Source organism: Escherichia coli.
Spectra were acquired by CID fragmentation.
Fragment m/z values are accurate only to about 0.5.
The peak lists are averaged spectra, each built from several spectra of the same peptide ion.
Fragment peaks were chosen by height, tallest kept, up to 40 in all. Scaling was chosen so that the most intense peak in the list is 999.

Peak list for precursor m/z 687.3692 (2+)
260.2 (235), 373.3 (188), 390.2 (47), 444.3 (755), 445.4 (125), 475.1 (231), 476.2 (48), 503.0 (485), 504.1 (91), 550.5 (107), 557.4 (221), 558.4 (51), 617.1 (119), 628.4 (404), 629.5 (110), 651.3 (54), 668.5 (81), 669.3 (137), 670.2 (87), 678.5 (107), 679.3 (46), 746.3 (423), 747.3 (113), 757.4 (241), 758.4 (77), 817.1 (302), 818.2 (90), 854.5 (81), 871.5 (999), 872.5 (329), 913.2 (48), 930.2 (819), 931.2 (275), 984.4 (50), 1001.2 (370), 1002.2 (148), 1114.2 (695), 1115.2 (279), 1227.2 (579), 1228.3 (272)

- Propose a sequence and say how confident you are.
  Q(-17.03)YDINEAIALLK (confidence 0.99)

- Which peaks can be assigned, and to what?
  871.5 is y8, 930.2 is b8, 444.3 is y4, 503.0 is b4, 746.3 is b6, 628.4 is y6, 1001.2 is b9, 872.5 is y8 M+1, 817.1 is b7, 931.2 is b8 M+1, 757.4 is y7, 260.2 is y2, 475.1 is a4, 557.4 is y5, 373.3 is y3, 1002.2 is b9 M+1, 445.4 is y4 M+1, 617.1 is b5, 747.3 is b6 M+1, 629.5 is y6 M+1, 550.5 is y10++, 678.5 is p-H2O++, 504.1 is b4 M+1, 818.2 is b7 M+1, 854.5 is y8-NH3, 758.4 is y7 M+1, 558.4 is y5 M+1, 913.2 is b8-NH3, 390.2 is b3

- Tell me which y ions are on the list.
  y2, y3, y4, y5, y6, y7, y8 and y10.

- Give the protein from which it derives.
  Large ribosomal subunit protein uL1 (rplA, P0A7L0), residues 20 to 31.

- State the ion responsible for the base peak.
  The signal at m/z 871.5 is annotated y8: the last 8 residues (NEAIALLK), charge 1+.

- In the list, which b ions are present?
  b3, b4, b5, b6, b7, b8 and b9.